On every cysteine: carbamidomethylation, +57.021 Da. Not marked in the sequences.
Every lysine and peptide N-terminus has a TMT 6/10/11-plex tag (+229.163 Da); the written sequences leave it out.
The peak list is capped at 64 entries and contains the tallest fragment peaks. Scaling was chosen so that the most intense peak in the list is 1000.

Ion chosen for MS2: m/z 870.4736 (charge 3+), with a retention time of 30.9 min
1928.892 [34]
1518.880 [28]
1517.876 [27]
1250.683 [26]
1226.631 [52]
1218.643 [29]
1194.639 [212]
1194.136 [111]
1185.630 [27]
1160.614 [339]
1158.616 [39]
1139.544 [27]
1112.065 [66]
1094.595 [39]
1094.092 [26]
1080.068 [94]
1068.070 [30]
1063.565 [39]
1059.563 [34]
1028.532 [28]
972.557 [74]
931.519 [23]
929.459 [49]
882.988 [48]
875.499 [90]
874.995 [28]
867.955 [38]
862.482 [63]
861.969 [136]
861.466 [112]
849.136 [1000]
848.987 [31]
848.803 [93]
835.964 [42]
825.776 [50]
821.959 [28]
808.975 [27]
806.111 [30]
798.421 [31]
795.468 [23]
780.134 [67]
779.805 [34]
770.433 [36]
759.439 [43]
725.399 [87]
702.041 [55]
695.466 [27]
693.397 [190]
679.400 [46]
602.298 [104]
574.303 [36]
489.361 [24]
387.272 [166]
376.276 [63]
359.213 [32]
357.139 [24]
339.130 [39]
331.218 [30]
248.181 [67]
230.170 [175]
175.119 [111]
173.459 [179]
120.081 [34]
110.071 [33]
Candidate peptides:
1) EGADM[Oxidation]LMVKPGMPYLDIVR 0.60
2) EGADMLM[Oxidation]VKPGMPYLDIVR 0.30
The peaks do not settle the modification site.
Protein match: Delta-aminolevulinic acid dehydratase (ALAD, P13716)
Fragment ions, assuming the first:
175.119: y1
387.272: y3
875.499: y7
1063.565: y9
1160.614: y10
1517.876: y11
759.439: y11^2+
808.975: y12^2+
359.213: b1
602.298: b4
725.399: b9^2+
867.955: b12^2+
1112.065: b16^2+
798.421: b6-CH4SO
929.459: b7-CH4SO
1028.532: b8-CH4SO
331.218: a1
574.303: a4
849.136: precursor-CH4SO^3+
230.170: tag ion
1518.880: y11 13C

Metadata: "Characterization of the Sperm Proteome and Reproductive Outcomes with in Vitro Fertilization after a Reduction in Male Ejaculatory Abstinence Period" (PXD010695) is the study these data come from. organism=Homo sapiens. The study asks why semen from a short ejaculatory abstinence gives better sperm quality and IVF outcomes. Normal men gave a semen sample after 3–7 days of abstinence and a second one after 1–3 hours, and sperm proteomes and protein lysine modifications were compared between the two abstinence periods. The sample: material: sperm from semen; clinical group: normal. Proteins were digested with trypsin. These are HCD spectra acquired on Orbitrap Fusion.